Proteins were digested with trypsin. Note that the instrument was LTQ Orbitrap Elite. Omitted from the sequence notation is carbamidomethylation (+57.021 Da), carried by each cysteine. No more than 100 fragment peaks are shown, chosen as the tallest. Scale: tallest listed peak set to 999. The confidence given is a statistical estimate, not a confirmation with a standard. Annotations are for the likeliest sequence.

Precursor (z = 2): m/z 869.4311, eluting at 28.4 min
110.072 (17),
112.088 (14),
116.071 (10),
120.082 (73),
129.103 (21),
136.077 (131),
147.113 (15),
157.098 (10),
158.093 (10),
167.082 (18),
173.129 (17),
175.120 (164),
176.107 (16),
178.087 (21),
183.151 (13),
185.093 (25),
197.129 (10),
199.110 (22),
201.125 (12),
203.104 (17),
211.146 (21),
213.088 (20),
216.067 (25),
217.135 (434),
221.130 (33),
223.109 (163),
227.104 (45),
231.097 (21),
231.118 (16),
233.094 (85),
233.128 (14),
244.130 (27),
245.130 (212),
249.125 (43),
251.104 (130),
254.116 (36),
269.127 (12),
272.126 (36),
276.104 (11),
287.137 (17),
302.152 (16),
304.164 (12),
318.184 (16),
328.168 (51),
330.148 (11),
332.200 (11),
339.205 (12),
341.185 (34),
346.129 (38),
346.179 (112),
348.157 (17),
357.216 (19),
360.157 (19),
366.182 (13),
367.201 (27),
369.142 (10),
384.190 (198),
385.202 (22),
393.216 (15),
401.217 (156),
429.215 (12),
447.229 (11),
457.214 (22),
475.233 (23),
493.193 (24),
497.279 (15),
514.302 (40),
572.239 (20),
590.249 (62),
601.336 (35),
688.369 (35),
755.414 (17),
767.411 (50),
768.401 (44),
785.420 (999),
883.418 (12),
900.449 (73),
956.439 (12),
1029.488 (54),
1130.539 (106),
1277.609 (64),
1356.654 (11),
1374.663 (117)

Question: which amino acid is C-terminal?
Arginine (R)

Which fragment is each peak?
  175.12 y1+
  304.16 y2+
  401.22 y3+
  514.30 y4+
  601.34 y5+
  688.37 y6+
  785.42 y7+
  393.22 y7++
  900.45 y8+
  1029.49 y9+
  1130.54 y10+
  1277.61 y11+
  1374.66 y12+
  251.10 b2+
  158.09 y1-NH3+
  287.14 y2-NH3+
  384.19 y3-NH3+
  497.28 y4-NH3+
  767.41 y7-H2O+
  768.40 y7-NH3+
  883.42 y8-NH3+
  1356.65 y12-H2O+
  233.09 b2-H2O+
  346.18 b3-H2O+
  223.11 a2+
  157.10 int. PS-CO
  167.08 int. PS-H2O
  173.13 int. SI-CO
  183.15 int. IP-CO
  185.09 int. PS
  199.11 int. PE-CO
  201.13 int. SI
  203.10 int. TE-CO
  211.15 int. IP
  213.09 int. DP
  217.14 int. PF-CO
  221.13 int. FT-CO
  227.10 int. PE
  231.10 int. TE
  245.13 int. PF
  249.13 int. FT
  254.12 int. PSS-H2O
  272.13 int. PSS
  346.13 int. TED
  493.19 int. FTED
  590.25 int. PFTED
  112.09 immonium R-NH3
  120.08 immonium F
  136.08 immonium Y

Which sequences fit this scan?
YSIPFTEDPSSLPER 0.99

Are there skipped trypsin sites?
No, none.